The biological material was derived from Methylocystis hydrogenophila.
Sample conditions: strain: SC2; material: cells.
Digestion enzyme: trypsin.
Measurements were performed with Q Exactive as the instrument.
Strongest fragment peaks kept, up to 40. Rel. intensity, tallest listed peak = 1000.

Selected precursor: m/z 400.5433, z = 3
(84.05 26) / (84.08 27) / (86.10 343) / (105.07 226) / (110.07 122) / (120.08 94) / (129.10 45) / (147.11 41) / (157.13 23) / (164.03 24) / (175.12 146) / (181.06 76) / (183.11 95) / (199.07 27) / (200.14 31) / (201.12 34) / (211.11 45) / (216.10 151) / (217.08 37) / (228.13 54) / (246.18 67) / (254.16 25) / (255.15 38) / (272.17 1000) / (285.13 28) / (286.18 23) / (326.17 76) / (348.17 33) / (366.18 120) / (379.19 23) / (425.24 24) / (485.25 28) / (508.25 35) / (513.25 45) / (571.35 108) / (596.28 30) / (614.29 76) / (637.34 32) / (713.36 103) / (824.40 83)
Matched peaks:
y2+ 272.17
imm. L/I 86.10
b2+ 216.10
y1+ 175.12
imm. H 110.07
int(HLD) 366.18
int(VT-H2O) 183.11
imm. F 120.08
int(LDP) 326.17
int(QV) 228.13
int(FHLD) 513.25
y2-NH3+ 255.15
int(VT) 201.12
y5+ 637.34
int(QV-CO) 200.14
int(FH) 285.13
int(VTFH) 485.25
b2-NH3+ 199.07
imm. Q-NH3 84.05
y2-H2O+ 254.16
Call: SQVTFHLDPR [highly likely, 90%]
Precursor mass error: -1.2 ppm | Share of listed intensity explained: 69% | Cleavages seen: 4 of 9